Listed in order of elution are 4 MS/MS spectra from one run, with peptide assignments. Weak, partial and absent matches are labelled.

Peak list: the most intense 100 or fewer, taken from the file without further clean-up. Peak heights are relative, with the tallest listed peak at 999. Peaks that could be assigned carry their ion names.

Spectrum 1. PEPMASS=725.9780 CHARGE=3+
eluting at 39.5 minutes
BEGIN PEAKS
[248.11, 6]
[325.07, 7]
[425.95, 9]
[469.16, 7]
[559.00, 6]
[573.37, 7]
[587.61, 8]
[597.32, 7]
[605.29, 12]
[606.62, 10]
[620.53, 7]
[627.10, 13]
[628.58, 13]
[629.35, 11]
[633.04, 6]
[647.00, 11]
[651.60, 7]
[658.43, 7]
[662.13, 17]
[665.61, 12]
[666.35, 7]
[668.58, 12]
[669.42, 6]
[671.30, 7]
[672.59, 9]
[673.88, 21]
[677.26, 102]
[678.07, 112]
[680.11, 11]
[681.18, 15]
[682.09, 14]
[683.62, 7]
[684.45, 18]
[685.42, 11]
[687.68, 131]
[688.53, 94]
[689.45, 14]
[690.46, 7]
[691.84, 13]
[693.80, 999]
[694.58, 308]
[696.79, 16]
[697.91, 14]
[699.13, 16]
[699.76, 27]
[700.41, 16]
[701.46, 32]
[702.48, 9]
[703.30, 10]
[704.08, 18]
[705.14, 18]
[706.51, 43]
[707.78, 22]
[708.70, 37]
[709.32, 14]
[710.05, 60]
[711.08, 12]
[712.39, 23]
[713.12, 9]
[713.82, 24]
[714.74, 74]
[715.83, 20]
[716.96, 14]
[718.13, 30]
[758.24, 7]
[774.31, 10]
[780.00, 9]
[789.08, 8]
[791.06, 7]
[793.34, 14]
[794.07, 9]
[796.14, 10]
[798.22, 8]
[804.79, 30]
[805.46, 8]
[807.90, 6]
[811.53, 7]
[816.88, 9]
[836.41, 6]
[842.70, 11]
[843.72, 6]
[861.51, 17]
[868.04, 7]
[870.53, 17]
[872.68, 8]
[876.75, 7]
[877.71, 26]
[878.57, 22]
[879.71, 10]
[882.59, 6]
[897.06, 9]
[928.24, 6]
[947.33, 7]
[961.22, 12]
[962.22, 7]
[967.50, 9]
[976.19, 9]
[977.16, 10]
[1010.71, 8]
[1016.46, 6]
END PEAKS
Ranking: no reliable match

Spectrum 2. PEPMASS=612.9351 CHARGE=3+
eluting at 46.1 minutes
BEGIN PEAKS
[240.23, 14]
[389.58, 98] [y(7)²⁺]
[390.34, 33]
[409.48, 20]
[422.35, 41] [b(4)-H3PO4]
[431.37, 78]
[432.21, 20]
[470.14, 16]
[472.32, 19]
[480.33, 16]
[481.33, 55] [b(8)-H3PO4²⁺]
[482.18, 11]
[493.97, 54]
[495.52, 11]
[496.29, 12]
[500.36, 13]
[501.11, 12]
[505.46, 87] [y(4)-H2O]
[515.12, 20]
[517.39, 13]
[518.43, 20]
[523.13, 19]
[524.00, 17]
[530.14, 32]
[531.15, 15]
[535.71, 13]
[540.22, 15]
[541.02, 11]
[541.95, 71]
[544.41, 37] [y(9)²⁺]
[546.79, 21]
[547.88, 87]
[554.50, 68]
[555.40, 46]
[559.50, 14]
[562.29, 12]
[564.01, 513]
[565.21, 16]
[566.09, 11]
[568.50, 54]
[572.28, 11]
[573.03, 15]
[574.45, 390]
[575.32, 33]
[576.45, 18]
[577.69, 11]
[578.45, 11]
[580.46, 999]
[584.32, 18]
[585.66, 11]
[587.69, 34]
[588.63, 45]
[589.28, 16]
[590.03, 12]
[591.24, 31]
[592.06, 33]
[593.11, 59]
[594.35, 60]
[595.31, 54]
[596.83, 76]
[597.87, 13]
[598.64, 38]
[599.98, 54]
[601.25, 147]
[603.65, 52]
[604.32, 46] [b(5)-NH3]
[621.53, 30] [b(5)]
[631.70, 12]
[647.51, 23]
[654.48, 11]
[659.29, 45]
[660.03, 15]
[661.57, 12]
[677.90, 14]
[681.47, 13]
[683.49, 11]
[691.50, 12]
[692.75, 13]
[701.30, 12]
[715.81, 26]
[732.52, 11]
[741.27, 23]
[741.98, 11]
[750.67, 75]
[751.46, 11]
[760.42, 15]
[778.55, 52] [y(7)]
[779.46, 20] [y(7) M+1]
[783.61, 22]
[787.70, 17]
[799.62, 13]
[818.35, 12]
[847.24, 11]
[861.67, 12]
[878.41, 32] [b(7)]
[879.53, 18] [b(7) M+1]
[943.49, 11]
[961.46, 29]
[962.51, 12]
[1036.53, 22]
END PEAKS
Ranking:
  (-17.03)-QKS(+79.97)LTEKT(+79.97)PTGNFSR [high, 85%]
  (-17.03)-QKS(+79.97)LT(+79.97)EKTPTGNFSR [very low, 5%]
Too few site-determining ions to place the modification firmly.
Chemical formula: C72H119N21O31P2
Error: -1.2 ppm
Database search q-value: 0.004
Stretches of unproven order: Q1-T5, P9-R15

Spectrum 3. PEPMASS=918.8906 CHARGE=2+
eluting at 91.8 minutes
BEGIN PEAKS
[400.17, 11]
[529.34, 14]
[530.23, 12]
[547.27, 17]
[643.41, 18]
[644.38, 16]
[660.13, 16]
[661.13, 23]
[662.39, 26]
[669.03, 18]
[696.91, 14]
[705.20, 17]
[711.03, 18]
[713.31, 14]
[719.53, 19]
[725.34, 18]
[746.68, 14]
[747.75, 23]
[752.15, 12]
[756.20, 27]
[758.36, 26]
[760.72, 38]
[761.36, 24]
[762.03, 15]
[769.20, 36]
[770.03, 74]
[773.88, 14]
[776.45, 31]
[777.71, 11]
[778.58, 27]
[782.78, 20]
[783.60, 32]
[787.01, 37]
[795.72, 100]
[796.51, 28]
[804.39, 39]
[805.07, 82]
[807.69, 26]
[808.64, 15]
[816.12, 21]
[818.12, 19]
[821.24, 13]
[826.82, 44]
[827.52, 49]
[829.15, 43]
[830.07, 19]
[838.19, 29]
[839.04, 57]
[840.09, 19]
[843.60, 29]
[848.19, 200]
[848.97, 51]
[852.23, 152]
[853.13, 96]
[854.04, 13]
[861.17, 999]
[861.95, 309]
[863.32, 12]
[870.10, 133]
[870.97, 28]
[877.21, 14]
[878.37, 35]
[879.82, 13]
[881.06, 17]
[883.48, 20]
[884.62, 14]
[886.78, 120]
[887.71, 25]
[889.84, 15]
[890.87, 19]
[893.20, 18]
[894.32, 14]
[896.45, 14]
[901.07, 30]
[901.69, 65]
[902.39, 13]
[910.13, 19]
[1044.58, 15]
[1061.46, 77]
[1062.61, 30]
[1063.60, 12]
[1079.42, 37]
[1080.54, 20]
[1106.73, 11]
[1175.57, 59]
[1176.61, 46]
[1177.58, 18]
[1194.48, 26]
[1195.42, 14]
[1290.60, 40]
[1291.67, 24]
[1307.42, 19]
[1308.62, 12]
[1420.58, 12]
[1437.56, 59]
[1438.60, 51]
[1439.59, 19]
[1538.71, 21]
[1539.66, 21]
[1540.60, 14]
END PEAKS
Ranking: no confident match

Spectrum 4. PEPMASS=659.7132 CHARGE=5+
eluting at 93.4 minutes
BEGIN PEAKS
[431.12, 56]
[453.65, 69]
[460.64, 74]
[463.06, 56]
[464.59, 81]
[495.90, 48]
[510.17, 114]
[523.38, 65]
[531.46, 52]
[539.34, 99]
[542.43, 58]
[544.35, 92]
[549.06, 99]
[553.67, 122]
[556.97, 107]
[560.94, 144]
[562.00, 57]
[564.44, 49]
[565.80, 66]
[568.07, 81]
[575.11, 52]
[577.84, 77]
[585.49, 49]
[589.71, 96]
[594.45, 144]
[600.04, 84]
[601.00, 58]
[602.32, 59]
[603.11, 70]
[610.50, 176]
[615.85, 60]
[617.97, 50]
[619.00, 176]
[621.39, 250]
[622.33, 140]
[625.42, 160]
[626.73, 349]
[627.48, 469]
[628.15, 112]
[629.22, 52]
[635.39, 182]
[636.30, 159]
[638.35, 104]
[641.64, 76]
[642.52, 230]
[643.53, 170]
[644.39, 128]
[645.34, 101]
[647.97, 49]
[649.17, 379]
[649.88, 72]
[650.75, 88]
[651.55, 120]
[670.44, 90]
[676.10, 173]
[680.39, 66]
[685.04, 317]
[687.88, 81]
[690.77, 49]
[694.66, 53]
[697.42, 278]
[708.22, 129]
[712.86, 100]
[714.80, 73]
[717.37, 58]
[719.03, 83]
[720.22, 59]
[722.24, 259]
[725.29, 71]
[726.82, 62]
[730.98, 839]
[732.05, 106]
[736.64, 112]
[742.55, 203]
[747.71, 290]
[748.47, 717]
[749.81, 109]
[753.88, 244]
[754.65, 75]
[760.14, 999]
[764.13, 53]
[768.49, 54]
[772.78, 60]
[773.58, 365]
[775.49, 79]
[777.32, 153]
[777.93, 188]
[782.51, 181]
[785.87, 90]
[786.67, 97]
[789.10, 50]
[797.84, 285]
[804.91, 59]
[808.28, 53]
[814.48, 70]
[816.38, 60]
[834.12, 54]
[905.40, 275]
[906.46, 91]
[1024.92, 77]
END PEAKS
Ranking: unidentified

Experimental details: Species: Mus musculus. Hearts ground in liquid nitrogen, lysed in 8 M urea, reduced, alkylated and trypsin-digested, then desalted on tC18. Phosphopeptides enriched by Fe-IMAC; nanoLC C18 90 min gradient on an Orbitrap Velos, top-20 CID data-dependent acquisition. The sample: material: heart; extract: phosphopeptide enrichment (Fe-IMAC); method: LTQ Orbitrap Velos, CID ion trap MS/MS. For digestion, trypsin was used. Which fragmentation method? CID. Fragment masses are of low resolution, good to about 0.5 m/z.